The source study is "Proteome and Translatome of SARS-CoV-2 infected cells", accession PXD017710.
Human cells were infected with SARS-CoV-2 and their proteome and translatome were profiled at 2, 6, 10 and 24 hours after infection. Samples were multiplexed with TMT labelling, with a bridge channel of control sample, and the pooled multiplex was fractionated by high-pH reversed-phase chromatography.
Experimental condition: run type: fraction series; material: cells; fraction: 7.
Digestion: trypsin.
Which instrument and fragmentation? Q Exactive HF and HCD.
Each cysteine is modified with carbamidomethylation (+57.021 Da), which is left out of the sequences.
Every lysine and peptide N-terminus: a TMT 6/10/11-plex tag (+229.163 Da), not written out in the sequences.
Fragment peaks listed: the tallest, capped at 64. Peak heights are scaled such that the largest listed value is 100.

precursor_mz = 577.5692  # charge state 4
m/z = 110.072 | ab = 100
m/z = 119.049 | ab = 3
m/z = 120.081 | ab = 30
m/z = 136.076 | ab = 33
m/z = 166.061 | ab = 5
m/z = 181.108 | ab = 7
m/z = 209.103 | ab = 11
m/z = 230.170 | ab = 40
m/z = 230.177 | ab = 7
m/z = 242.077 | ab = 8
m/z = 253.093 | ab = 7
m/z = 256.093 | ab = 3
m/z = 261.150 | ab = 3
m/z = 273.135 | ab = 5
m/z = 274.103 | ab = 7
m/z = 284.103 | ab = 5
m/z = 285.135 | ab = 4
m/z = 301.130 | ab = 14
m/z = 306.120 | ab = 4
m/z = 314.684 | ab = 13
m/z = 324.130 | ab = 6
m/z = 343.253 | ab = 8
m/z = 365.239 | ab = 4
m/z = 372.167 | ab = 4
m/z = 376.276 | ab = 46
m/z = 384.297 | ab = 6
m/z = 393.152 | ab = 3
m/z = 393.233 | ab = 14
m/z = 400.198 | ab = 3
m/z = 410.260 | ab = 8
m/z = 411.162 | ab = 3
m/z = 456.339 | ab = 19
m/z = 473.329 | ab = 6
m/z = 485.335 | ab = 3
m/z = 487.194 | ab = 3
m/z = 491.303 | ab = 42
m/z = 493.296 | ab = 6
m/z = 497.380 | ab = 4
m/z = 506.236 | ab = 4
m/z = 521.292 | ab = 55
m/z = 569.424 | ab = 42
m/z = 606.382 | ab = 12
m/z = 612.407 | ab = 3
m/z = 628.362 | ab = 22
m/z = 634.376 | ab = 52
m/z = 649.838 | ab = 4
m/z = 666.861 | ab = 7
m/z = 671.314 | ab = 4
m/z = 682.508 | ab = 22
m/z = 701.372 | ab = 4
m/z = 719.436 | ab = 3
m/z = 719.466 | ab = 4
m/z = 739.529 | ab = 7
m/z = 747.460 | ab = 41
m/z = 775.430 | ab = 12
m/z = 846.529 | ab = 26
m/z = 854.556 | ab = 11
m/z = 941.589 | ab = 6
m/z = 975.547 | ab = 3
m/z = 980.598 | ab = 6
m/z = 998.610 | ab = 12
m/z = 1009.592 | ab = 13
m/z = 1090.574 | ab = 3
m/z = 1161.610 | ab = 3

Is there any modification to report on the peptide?
Modifications to report: none.

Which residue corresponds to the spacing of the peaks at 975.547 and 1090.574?
A residue mass of 115.027, that of aspartate (D), matches the observed gap of 115.027.

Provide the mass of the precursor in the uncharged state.
2306.248 Da, from (m/z − 1.00728) × 4.

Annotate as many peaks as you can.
[(376.276, "y1"), (491.303, "y2"), (628.362, "y3"), (314.684, "y3 2+"), (775.430, "y4"), (975.547, "y6"), (1090.574, "y7"), (1161.610, "y8"), (649.838, "y9 2+"), (393.233, "b1"), (521.292, "b2"), (634.376, "b3"), (747.460, "b4"), (846.529, "b5"), (1009.592, "b6"), (666.861, "b9 2+"), (701.372, "b10-H2O 2+"), (365.239, "a1"), (493.296, "a2"), (606.382, "a3"), (719.466, "a4"), (181.108, "internal HA-CO"), (209.103, "internal HA"), (253.093, "internal HD"), (256.093, "internal ADS-H2O"), (273.135, "internal YH-CO"), (274.103, "internal ADS"), (285.135, "internal FH"), (301.130, "internal YH"), (324.130, "internal HAD"), (372.167, "internal YHA"), (400.198, "internal VYH"), (411.162, "internal HADS"), (487.194, "internal YHAD"), (110.072, "immonium H"), (120.081, "immonium F"), (136.076, "immonium Y"), (230.170, "tag ion")]

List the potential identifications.
* YQLLVYHADSLFHDK | very high

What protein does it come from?
Anaphase-promoting complex subunit 7 (ANAPC7, Q9UJX3), residues 43 to 57.